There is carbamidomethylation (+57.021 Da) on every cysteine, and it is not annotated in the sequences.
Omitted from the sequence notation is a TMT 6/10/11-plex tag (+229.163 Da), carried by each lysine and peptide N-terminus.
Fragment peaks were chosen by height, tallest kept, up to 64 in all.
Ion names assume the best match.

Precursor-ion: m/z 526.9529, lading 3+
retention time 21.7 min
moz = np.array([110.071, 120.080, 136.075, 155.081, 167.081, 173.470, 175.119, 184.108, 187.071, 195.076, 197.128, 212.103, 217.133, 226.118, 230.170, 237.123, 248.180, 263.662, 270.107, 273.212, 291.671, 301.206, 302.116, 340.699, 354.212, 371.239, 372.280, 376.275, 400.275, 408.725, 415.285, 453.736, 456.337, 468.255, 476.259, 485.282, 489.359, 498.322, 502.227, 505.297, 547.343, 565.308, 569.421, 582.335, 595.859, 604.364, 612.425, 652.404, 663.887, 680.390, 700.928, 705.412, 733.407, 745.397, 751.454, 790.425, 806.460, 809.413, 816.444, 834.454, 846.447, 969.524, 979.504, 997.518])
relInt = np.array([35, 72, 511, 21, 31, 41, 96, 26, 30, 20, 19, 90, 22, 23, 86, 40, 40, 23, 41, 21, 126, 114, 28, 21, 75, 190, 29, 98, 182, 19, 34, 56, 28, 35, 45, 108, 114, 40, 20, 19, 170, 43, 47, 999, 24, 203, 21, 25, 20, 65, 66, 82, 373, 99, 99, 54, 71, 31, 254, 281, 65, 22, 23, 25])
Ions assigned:
175.119: y1 +R
371.239: y3 +PV
485.282: y4 +N
582.335: y5 +P
291.671: y5 2+
745.397: y6 +Y
846.447: y7 +T
301.206: b1 +A
400.275: b2 +V
547.343: b3 +F
604.364: b4 +G
733.407: b5 +E
834.454: b6 +T
997.518: b7 +Y
354.212: y3-NH3
468.255: y4-NH3
565.308: y5-NH3
816.444: b6-H2O
979.504: b7-H2O
273.212: a1
372.280: a2
705.412: a5
806.460: a6
969.524: a7
184.108: int PN-CO
187.071: int GE
197.128: int PV
212.103: int PN
120.080: Imm-F
136.075: Imm-Y
230.170: whole tag
Possible peptides:
  AVFGETYPNPVR (prob. 0.99)
PTMs: only the fixed ones; Error: -2.3 ppm; Backbone bonds with an ion: 10 of 11; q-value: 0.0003; Organism: Chaetomium thermophilum; Neutral mass: 1577.837 Da; Order not fixed by the main ion series: P10-V11

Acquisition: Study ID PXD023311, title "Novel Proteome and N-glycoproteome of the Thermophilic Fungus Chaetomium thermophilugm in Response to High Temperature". The sample was obtained from Thermochaetoides thermophila. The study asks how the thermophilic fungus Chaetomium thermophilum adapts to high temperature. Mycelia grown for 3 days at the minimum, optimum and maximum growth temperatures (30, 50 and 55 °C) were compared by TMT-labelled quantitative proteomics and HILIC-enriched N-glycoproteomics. Protease: trypsin. Mass spectrometer: Q Exactive Plus. Fragmentation method: HCD.